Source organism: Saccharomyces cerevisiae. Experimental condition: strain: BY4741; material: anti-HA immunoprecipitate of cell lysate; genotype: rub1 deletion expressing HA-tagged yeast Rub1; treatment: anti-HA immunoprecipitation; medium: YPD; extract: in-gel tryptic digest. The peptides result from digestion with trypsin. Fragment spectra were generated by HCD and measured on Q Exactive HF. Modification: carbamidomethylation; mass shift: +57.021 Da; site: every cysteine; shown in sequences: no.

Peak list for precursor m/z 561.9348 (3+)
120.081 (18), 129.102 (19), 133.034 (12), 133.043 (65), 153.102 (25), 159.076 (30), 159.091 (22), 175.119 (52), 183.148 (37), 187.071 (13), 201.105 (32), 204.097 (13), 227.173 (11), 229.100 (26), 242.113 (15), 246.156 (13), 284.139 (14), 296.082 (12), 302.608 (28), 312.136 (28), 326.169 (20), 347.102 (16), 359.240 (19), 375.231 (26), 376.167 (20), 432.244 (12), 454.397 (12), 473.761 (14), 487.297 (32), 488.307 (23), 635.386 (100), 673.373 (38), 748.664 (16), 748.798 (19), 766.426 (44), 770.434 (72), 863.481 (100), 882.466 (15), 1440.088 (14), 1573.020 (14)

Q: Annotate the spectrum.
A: 133.043 [imm. C(cam)], 159.076 [a2+], 159.091 [imm. W], 175.119 [y1+], 187.071 [b2+], 246.156 [y2+], 326.169 [internal PLD], 347.102 [b3+], 359.240 [y3+], 487.297 [y4+], 673.373 [y5+], 770.434 [y6+]

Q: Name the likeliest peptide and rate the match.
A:
1. DACPLDNQPWQLAR | 0.99